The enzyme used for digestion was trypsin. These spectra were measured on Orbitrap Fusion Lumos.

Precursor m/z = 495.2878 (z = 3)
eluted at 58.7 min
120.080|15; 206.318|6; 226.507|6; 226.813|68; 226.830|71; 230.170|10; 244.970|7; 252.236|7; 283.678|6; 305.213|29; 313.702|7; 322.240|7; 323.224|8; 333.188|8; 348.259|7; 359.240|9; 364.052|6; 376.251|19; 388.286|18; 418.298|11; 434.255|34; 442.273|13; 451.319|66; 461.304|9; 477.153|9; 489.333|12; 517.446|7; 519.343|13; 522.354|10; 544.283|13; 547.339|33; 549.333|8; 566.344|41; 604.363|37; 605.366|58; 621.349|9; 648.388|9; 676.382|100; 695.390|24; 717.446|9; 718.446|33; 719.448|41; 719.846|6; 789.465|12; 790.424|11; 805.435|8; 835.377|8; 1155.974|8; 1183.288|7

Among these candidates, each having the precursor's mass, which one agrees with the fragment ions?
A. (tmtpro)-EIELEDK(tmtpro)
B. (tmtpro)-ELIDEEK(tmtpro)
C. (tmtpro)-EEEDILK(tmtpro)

A, namely (tmtpro)-EIELEDK(tmtpro). Match counts for b and y ions: 8 for A, 3 for B and 2 for C.

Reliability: 98%
Marked peaks: [(676.38, "b3"), (451.32, "y1"), (566.34, "y2"), (434.26, "b1"), (547.34, "b2"), (305.21, "intact tag"), (695.39, "y3"), (519.34, "a2"), (789.47, "b4"), (648.39, "a3"), (283.68, "y2^2")]